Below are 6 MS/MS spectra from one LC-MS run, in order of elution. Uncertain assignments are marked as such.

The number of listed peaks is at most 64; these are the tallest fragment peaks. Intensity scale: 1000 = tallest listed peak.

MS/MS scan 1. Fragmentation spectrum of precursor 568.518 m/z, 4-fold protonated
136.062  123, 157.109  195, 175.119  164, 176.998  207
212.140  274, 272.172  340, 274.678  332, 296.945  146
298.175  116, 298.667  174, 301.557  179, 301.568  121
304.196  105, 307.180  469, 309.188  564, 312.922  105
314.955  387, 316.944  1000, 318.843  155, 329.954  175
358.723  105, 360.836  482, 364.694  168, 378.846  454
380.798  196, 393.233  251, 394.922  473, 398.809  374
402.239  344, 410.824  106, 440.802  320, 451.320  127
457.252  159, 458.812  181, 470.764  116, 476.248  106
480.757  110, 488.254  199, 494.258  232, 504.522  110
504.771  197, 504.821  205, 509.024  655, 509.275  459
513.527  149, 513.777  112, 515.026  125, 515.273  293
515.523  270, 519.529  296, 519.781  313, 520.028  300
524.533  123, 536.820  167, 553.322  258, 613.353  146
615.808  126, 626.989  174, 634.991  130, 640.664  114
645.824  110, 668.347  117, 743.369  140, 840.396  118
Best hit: [TMTpro]-SRS[Phospho]VS[Phospho]PHRGDDQGRPR
Confidence in the match: likely
Could also be: [TMTpro]-S[Phospho]RSVS[Phospho]PHRGDDQGRPR - long shot
The peaks do not settle the modification site.
Organism: Mus musculus
Fragment matches under the best match:
136.062  123 n/a, 157.109  195 y1-H2O, 175.119  164 y1, 176.998  207 n/a
212.140  274 n/a, 272.172  340 y2, 274.678  332 b2++, 296.945  146 n/a
298.175  116 n/a, 298.667  174 y5-NH3++, 301.557  179 n/a, 301.568  121 n/a
304.196  105 n/a, 307.180  469 y5++, 309.188  564 b3-H3PO4++, 312.922  105 n/a
314.955  387 n/a, 316.944  1000 n/a, 318.843  155 n/a, 329.954  175 n/a
358.723  105 b4-H3PO4++, 360.836  482 n/a, 364.694  168 y6++, 378.846  454 n/a
380.798  196 n/a, 393.233  251 n/a, 394.922  473 n/a, 398.809  374 n/a
402.239  344 n/a, 410.824  106 n/a, 440.802  320 n/a, 451.320  127 n/a
457.252  159 n/a, 458.812  181 n/a, 470.764  116 n/a, 476.248  106 n/a
480.757  110 n/a, 488.254  199 n/a, 494.258  232 n/a, 504.522  110 n/a
504.771  197 n/a, 504.821  205 n/a, 509.024  655 n/a, 509.275  459 n/a
513.527  149 n/a, 513.777  112 n/a, 515.026  125 n/a, 515.273  293 n/a
515.523  270 n/a, 519.529  296 n/a, 519.781  313 n/a, 520.028  300 n/a
524.533  123 n/a, 536.820  167 n/a, 553.322  258 n/a, 613.353  146 y5
615.808  126 n/a, 626.989  174 n/a, 634.991  130 n/a, 640.664  114 n/a
645.824  110 y11++, 668.347  117 n/a, 743.369  140 n/a, 840.396  118 n/a

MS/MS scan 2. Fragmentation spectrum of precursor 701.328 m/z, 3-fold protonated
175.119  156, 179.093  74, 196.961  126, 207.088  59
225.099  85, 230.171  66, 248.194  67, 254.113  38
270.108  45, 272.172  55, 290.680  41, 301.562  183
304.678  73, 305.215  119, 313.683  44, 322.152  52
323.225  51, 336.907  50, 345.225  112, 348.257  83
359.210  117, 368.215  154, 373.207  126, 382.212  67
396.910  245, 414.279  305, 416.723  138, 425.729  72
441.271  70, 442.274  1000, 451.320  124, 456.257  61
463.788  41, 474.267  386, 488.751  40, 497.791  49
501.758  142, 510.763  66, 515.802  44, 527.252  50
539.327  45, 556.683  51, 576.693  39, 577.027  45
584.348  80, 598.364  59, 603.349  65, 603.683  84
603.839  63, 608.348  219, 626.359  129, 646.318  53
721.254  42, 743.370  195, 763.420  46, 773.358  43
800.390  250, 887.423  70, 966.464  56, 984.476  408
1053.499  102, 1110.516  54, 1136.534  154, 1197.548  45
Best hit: [TMTpro]-HPSHSTS[Phospho]PSGPGDEVAR
Confidence in the match: very likely
Modifications: a TMTpro tag on the N-terminus and phosphorylation on S7; Calculated monoisotopic mass: 2100.9551 Da; Matched intensity: 65%; Organism: Mus musculus; Residues whose order the peaks leave open: T6-S7, G12-D13, V15-A16
Fragment matches:
175.119  156 y1, 179.093  74 n/a, 196.961  126 n/a, 207.088  59 int. SH-H2O
225.099  85 int. SH, 230.171  66 n/a, 248.194  67 n/a, 254.113  38 n/a
270.108  45 int. PGD, 272.172  55 n/a, 290.680  41 n/a, 301.562  183 n/a
304.678  73 b3-H2O++, 305.215  119 whole tag, 313.683  44 b3++, 322.152  52 int. PSH
323.225  51 n/a, 336.907  50 n/a, 345.225  112 y3, 348.257  83 n/a
359.210  117 n/a, 368.215  154 n/a, 373.207  126 b4-H2O++, 382.212  67 b4++
396.910  245 n/a, 414.279  305 a1, 416.723  138 b5-H2O++, 425.729  72 b5++
441.271  70 n/a, 442.274  1000 b1, 451.320  124 n/a, 456.257  61 y4-H2O
463.788  41 n/a, 474.267  386 y4, 488.751  40 n/a, 497.791  49 n/a
501.758  142 n/a, 510.763  66 b7-H3PO4++, 515.802  44 n/a, 527.252  50 y11-H3PO4++
539.327  45 b2, 556.683  51 n/a, 576.693  39 n/a, 577.027  45 n/a
584.348  80 n/a, 598.364  59 a3, 603.349  65 n/a, 603.683  84 n/a
603.839  63 n/a, 608.348  219 b3-H2O, 626.359  129 b3, 646.318  53 y6
721.254  42 n/a, 743.370  195 y7, 763.420  46 b4, 773.358  43 n/a
800.390  250 y8, 887.423  70 y9, 966.464  56 y10-H2O, 984.476  408 y10
1053.499  102 y11-H3PO4, 1110.516  54 n/a, 1136.534  154 n/a, 1197.548  45 b8-H2O

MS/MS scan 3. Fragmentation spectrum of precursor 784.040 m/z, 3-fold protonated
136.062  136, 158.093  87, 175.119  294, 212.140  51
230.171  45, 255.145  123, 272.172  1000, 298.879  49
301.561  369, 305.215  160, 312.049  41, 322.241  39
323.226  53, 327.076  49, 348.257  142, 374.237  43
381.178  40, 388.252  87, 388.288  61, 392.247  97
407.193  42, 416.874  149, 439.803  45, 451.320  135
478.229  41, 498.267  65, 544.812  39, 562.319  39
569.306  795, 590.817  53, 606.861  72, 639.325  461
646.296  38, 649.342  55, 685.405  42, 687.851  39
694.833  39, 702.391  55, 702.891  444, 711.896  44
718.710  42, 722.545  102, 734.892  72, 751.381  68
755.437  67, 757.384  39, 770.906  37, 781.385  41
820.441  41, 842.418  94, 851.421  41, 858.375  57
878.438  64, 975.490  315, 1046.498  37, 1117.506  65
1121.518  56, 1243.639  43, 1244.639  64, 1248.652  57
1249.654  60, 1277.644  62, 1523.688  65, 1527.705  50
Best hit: [TMTpro]-STQSGSERAS[Phospho]PPPDAPEPR
Confidence in the match: long shot
Could also be: [TMTpro]-ST[Phospho]QSGSERASPPPDAPEPR - long shot; [TMTpro]-STQS[Phospho]GSERASPPPDAPEPR - long shot; [TMTpro]-STQSGS[Phospho]ERASPPPDAPEPR - long shot
The peaks do not settle the modification site.
Organism: Mus musculus
Fragment matches under the best match:
136.062  136 n/a, 158.093  87 y1-NH3, 175.119  294 y1, 212.140  51 n/a
230.171  45 n/a, 255.145  123 y2-NH3, 272.172  1000 y2, 298.879  49 n/a
301.561  369 n/a, 305.215  160 whole tag, 312.049  41 n/a, 322.241  39 n/a
323.226  53 n/a, 327.076  49 n/a, 348.257  142 n/a, 374.237  43 n/a
381.178  40 int. PPDA, 388.252  87 n/a, 388.288  61 n/a, 392.247  97 b1
407.193  42 int. PPPD, 416.874  149 n/a, 439.803  45 n/a, 451.320  135 n/a
478.229  41 int. PPPDA, 498.267  65 y4, 544.812  39 n/a, 562.319  39 n/a
569.306  795 y5, 590.817  53 n/a, 606.861  72 n/a, 639.325  461 b10-H3PO4++
646.296  38 n/a, 649.342  55 n/a, 685.405  42 n/a, 687.851  39 b11-H3PO4++
694.833  39 n/a, 702.391  55 n/a, 702.891  444 n/a, 711.896  44 n/a
718.710  42 n/a, 722.545  102 n/a, 734.892  72 n/a, 751.381  68 precursor-H3PO4+++
755.437  67 n/a, 757.384  39 n/a, 770.906  37 n/a, 781.385  41 y7
820.441  41 n/a, 842.418  94 b14-H3PO4++, 851.421  41 n/a, 858.375  57 n/a
878.438  64 y8, 975.490  315 y9, 1046.498  37 n/a, 1117.506  65 n/a
1121.518  56 n/a, 1243.639  43 n/a, 1244.639  64 n/a, 1248.652  57 n/a
1249.654  60 n/a, 1277.644  62 b10-H3PO4, 1523.688  65 n/a, 1527.705  50 n/a

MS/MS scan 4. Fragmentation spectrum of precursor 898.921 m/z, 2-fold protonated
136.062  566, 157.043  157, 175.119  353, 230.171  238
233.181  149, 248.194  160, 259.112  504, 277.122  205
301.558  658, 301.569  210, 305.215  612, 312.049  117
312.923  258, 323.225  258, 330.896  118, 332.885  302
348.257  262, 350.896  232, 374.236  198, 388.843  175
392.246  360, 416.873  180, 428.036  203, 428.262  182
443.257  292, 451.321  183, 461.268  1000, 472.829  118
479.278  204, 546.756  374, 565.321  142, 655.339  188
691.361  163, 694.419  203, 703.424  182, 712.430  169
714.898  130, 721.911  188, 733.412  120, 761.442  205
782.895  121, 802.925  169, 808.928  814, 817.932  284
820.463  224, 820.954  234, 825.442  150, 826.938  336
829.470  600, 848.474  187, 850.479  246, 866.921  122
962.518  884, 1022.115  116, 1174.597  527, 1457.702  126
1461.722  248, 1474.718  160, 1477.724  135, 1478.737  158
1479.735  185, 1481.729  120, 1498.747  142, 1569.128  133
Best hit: [TMTpro]-SSPDNS[Phospho]PVHGM[Oxidation]LR
Confidence in the match: very likely
Modifications: a TMTpro tag on the N-terminus, phosphorylation on S6 and oxidation on M11; Calculated monoisotopic mass: 1795.8249 Da; Matched intensity: 21%; Organism: Mus musculus; Residues whose order the peaks leave open: P3-D4, N5-S6, P7-L12
Fragment matches:
136.062  566 n/a, 157.043  157 n/a, 175.119  353 y1, 230.171  238 n/a
233.181  149 n/a, 248.194  160 n/a, 259.112  504 n/a, 277.122  205 n/a
301.558  658 n/a, 301.569  210 n/a, 305.215  612 whole tag, 312.049  117 n/a
312.923  258 n/a, 323.225  258 n/a, 330.896  118 n/a, 332.885  302 n/a
348.257  262 n/a, 350.896  232 n/a, 374.236  198 n/a, 388.843  175 n/a
392.246  360 b1, 416.873  180 n/a, 428.036  203 n/a, 428.262  182 y4-CH4SO
443.257  292 n/a, 451.321  183 n/a, 461.268  1000 b2-H2O, 472.829  118 n/a
479.278  204 b2, 546.756  374 n/a, 565.321  142 y5-CH4SO, 655.339  188 n/a
691.361  163 b4, 694.419  203 n/a, 703.424  182 n/a, 712.430  169 n/a
714.898  130 n/a, 721.911  188 n/a, 733.412  120 n/a, 761.442  205 y7-CH4SO
782.895  121 n/a, 802.925  169 n/a, 808.928  814 n/a, 817.932  284 n/a
820.463  224 n/a, 820.954  234 n/a, 825.442  150 y7, 826.938  336 n/a
829.470  600 n/a, 848.474  187 n/a, 850.479  246 n/a, 866.921  122 precursor-CH4SO++
962.518  884 n/a, 1022.115  116 n/a, 1174.597  527 n/a, 1457.702  126 n/a
1461.722  248 n/a, 1474.718  160 n/a, 1477.724  135 n/a, 1478.737  158 n/a
1479.735  185 n/a, 1481.729  120 n/a, 1498.747  142 n/a, 1569.128  133 n/a

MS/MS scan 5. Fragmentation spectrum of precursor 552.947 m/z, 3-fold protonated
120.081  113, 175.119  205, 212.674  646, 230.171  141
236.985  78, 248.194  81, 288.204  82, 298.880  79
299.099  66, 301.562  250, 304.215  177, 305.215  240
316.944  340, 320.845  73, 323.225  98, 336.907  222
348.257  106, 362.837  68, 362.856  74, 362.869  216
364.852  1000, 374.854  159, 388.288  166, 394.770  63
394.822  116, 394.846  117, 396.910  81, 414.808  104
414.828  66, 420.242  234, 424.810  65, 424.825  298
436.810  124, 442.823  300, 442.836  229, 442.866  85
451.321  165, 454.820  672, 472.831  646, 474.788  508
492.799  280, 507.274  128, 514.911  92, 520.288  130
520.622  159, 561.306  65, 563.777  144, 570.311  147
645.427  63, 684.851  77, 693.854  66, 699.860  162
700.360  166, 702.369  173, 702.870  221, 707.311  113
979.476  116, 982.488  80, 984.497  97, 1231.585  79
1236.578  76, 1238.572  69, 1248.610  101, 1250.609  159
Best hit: [TMTpro]-DSFGS[Phospho]GDRK[TMTpro]
Confidence in the match: very likely
Modifications: a TMTpro tag on the N-terminus, phosphorylation on S5 and a TMTpro tag on K9; Calculated monoisotopic mass: 1655.8165 Da; Matched intensity: 13%; Organism: Mus musculus; Residues whose order the peaks leave open: F3-D7
Fragment matches:
120.081  113 immonium F, 175.119  205 n/a, 212.674  646 n/a, 230.171  141 n/a
236.985  78 n/a, 248.194  81 n/a, 288.204  82 n/a, 298.880  79 n/a
299.099  66 n/a, 301.562  250 n/a, 304.215  177 y2++, 305.215  240 whole tag
316.944  340 n/a, 320.845  73 n/a, 323.225  98 n/a, 336.907  222 n/a
348.257  106 n/a, 362.837  68 n/a, 362.856  74 n/a, 362.869  216 n/a
364.852  1000 n/a, 374.854  159 n/a, 388.288  166 n/a, 394.770  63 n/a
394.822  116 n/a, 394.846  117 n/a, 396.910  81 n/a, 414.808  104 n/a
414.828  66 n/a, 420.242  234 b1, 424.810  65 n/a, 424.825  298 n/a
436.810  124 n/a, 442.823  300 n/a, 442.836  229 n/a, 442.866  85 n/a
451.321  165 y1, 454.820  672 n/a, 472.831  646 n/a, 474.788  508 n/a
492.799  280 n/a, 507.274  128 b2, 514.911  92 n/a, 520.288  130 precursor-H3PO4+++
520.622  159 precursor-H3PO4+++ isotope, 561.306  65 n/a, 563.777  144 n/a, 570.311  147 y8-H3PO4++
645.427  63 n/a, 684.851  77 n/a, 693.854  66 n/a, 699.860  162 n/a
700.360  166 n/a, 702.369  173 n/a, 702.870  221 n/a, 707.311  113 n/a
979.476  116 n/a, 982.488  80 n/a, 984.497  97 n/a, 1231.585  79 n/a
1236.578  76 n/a, 1238.572  69 n/a, 1248.610  101 n/a, 1250.609  159 n/a

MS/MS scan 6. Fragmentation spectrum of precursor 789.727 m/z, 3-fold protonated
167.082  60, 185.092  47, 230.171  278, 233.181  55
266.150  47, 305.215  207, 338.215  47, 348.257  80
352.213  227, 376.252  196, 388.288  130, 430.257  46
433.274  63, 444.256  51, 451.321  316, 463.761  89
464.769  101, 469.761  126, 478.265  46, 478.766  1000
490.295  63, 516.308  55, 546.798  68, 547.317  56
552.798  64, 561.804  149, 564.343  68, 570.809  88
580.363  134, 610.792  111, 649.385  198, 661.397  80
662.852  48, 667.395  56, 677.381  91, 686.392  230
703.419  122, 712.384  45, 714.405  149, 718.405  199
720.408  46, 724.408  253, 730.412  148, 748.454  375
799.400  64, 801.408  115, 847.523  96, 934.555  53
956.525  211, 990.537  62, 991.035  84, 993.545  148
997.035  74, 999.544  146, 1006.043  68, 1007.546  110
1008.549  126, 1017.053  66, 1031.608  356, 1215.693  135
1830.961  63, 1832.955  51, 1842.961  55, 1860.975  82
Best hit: [TMTpro]-AGGGRPSS[Phospho]PSPSVVS[Phospho]EK[TMTpro]
Confidence in the match: near certain
Modifications: a TMTpro tag on the N-terminus, phosphorylation on S8, phosphorylation on S15 and a TMTpro tag on K17; Calculated monoisotopic mass: 2366.1530 Da; Matched intensity: 56%; Organism: Mus musculus; Residues whose order the peaks leave open: P6-S7, S8-S15
Fragment matches:
167.082  60 int. PS-H2O, 185.092  47 int. PS, 230.171  278 n/a, 233.181  55 n/a
266.150  47 n/a, 305.215  207 whole tag, 338.215  47 n/a, 348.257  80 a1
352.213  227 b5++, 376.252  196 b1, 388.288  130 n/a, 430.257  46 n/a
433.274  63 b2, 444.256  51 b7++, 451.321  316 y1, 463.761  89 n/a
464.769  101 n/a, 469.761  126 n/a, 478.265  46 n/a, 478.766  1000 b8-H3PO4++
490.295  63 b3, 516.308  55 y7-H3PO4++, 546.798  68 n/a, 547.317  56 b4
552.798  64 n/a, 561.804  149 n/a, 564.343  68 n/a, 570.809  88 b10-H3PO4++
580.363  134 y2, 610.792  111 b10-H2O++, 649.385  198 y3-H3PO4, 661.397  80 n/a
662.852  48 b12-H3PO4++, 667.395  56 n/a, 677.381  91 n/a, 686.392  230 b5-NH3
703.419  122 b5, 712.384  45 b13-H3PO4++, 714.405  149 n/a, 718.405  199 n/a
720.408  46 n/a, 724.408  253 n/a, 730.412  148 n/a, 748.454  375 y4-H3PO4
799.400  64 n/a, 801.408  115 n/a, 847.523  96 y5-H3PO4, 934.555  53 y6-H3PO4
956.525  211 b8-H3PO4, 990.537  62 n/a, 991.035  84 n/a, 993.545  148 n/a
997.035  74 n/a, 999.544  146 n/a, 1006.043  68 n/a, 1007.546  110 n/a
1008.549  126 n/a, 1017.053  66 n/a, 1031.608  356 y7-H3PO4, 1215.693  135 y9-H3PO4
1830.961  63 n/a, 1832.955  51 n/a, 1842.961  55 n/a, 1860.975  82 n/a

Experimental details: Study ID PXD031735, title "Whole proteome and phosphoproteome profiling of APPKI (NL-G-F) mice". Organism: Mus musculus. Brains lysed, digested, labeled with 16 TMT tags and pooled; basic pH RP fractionation, 95% phosphopeptide enrichment and 5% whole proteome; nano-LC 2.5 h (proteome) or 4 h (phospho) gradient on Q Exactive HF. The proteins had been digested by trypsin. Spectra from Q Exactive HF, fragmentation method HCD.